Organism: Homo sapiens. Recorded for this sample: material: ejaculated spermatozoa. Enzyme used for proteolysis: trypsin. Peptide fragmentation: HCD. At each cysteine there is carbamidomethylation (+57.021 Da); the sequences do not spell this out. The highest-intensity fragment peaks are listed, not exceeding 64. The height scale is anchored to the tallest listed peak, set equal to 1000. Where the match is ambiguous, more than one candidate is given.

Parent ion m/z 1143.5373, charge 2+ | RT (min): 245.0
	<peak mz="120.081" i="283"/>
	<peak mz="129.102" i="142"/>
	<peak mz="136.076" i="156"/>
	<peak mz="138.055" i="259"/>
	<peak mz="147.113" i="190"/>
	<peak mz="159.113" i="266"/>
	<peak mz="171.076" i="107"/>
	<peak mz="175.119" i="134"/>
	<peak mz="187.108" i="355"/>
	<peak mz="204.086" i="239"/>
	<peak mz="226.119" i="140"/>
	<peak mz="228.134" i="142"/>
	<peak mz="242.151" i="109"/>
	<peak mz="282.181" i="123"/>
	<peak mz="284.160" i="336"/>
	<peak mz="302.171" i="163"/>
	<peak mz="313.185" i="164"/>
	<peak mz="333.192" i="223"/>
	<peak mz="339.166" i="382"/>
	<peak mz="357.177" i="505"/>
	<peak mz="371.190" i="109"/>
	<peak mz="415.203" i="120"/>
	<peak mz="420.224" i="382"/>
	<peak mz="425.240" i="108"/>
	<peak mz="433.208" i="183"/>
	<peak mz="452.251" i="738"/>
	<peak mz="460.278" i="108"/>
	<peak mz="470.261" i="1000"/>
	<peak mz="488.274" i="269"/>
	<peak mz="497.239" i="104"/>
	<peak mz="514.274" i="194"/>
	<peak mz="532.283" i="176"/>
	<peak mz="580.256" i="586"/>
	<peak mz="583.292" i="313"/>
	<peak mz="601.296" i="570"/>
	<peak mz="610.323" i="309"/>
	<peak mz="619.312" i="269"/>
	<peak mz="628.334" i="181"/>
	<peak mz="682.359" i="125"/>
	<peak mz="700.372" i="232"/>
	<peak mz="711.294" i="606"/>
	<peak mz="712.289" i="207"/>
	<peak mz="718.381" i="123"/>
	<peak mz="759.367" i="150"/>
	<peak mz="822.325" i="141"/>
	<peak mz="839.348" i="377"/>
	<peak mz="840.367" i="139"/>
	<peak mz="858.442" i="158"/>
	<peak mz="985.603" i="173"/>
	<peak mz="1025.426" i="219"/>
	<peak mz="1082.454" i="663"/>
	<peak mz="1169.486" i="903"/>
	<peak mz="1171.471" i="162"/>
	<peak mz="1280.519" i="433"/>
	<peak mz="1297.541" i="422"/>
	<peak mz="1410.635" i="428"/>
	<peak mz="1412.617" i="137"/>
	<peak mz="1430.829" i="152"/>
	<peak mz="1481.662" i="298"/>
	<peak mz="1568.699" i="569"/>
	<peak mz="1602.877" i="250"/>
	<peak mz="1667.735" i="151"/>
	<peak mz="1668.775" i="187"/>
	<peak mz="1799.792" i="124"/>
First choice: SVSTLMVSALQSGWQMCSWK (high, 99%)
PTMs: only the fixed ones | Theoretical neutral mass: 2285.0643 Da | Explained intensity: 64% | Bonds covered: 16 of 19 | Protein: Sperm acrosome developmental regulator (SPACDR, Q8IZ16) | Taxon: Homo sapiens | Observed mass: 2285.060 Da
Peaks accounted for: y1 at 147.113, y2 at 333.192, y3 at 420.224, y4 at 580.256, y5 at 711.294, y6 at 839.348, y7 at 1025.426, y8 at 1082.454, y9 at 1169.486, y10 at 1297.541, y11 at 1410.635, y12 at 1481.662, y13 at 1568.699, b2 at 187.108, b5 at 488.274, b6 at 619.312, b7 at 718.381, y1-H2O at 129.102, y6-NH3 at 822.325, y10-NH3 at 1280.519, b4-H2O at 357.177, b5-H2O at 470.261, b6-H2O at 601.296, b7-H2O at 700.372, b9-H2O at 858.442, a2 at 159.113, a5 at 460.278, internal LQ at 242.151, internal STL-H2O at 284.160, internal STL at 302.171, internal ALQ at 313.185, internal STLM at 433.208